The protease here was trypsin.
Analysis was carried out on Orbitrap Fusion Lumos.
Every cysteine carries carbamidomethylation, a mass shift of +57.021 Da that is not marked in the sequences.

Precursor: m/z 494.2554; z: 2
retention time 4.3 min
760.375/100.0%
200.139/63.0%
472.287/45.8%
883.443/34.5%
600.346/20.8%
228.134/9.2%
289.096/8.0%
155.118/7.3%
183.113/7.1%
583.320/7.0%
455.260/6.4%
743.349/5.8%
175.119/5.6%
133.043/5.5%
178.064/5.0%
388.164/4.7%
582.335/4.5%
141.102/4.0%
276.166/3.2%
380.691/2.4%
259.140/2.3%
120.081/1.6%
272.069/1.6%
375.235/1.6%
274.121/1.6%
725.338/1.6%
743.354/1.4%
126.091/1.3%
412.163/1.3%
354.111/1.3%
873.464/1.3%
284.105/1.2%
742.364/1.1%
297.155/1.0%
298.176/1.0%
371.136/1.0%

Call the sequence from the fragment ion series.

The neutral mass calculated from the precursor m/z 494.2554 and charge 2+ is 986.496 Da.

With water plus a proton (19.018) as the starting point, the y ladder from the C-terminus reads:
y1 175.119: +156.101 = R
y2 276.166: +101.047 = T
y3 375.235: +99.069 = V
y4 472.287: +97.052 = P
y5 600.346: +128.059 = Q
y6 760.375: +160.029 = C(+57.02)
y7 873.464: +113.089 = L/I
From the last y ion up to MH+: 114.04 = N

b series, read from the N-terminus, starting from a proton (1.007):
b2 228.134: +227.127 = tentatively A + R, or L/I + N, or Q + V, order unknown
b3 388.164: +160.030 = C(+57.02)

Peptide match NICQPVTR; calc. mass 986.497 Da. The ladders do not distinguish L from I.

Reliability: very high, 99%
Marked peaks:
133.043 immonium C(cam)
175.119 y1
200.139 a2
228.134 b2
259.140 y2-NH3
274.121 internal IC
276.166 y2
289.096 internal CQ
298.176 internal PVT
371.136 b3-NH3
375.235 y3
380.691 y6 2+
388.164 b3
455.260 y4-NH3
472.287 y4
582.335 y5-H2O
583.320 y5-NH3
600.346 y5
742.364 y6-H2O
743.349 y6-NH3
760.375 y6
873.464 y7